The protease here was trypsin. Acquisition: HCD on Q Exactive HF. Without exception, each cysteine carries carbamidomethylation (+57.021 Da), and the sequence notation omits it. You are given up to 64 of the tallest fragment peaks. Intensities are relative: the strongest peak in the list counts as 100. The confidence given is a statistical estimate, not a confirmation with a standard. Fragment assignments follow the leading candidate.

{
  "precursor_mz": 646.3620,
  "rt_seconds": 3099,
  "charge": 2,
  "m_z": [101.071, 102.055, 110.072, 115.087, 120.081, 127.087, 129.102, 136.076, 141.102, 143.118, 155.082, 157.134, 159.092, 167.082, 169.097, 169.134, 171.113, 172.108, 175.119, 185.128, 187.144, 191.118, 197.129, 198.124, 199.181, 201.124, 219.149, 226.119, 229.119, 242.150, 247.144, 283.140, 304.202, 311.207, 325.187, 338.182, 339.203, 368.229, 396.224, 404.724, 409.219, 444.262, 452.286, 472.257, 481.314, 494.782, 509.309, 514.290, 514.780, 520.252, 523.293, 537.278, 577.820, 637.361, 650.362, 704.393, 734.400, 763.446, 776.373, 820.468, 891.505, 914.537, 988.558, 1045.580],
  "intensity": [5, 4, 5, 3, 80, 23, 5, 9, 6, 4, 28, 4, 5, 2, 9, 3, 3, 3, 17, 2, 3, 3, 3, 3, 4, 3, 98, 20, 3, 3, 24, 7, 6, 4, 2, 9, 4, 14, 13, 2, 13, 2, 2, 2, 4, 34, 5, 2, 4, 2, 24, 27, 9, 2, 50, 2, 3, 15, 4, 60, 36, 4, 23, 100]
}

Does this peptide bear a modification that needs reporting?
The answer is no.

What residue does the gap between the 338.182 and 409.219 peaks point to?
gap=71.037; residue=alanine (A); residue mass=71.037

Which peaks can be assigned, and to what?
101.071 [imm(Q)], 120.081 [imm(F)], 127.087 [internal-GP-CO], 136.076 [imm(Y)], 141.102 [internal-PA-CO], 143.118 [internal-GL-CO], 155.082 [internal-GP], 169.097 [internal-PA], 171.113 [internal-GL], 175.119 [y1], 219.149 [a2], 226.119 [internal-GPA], 242.150 [internal-LQ], 247.144 [b2], 283.140 [internal-GPAG], 325.187 [internal-VGPA], 338.182 [y2], 339.203 [internal-PAGL], 409.219 [y3], 444.262 [a5], 452.286 [internal-PAGLL], 472.257 [b5], 494.782 [y9^2], 514.780 [y10-NH3^2], 520.252 [y4-NH3], 523.293 [y10^2], 537.278 [y4], 637.361 [precursor-H2O^2], 650.362 [y5], 763.446 [y6], 820.468 [y7], 891.505 [y8], 988.558 [y9], 1045.580 [y10]

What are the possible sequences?
- FVGPAGLLQAYR - confident, 99%

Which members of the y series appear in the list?
y1, y2, y3, y4, y5, y6, y7, y8, y9 and y10.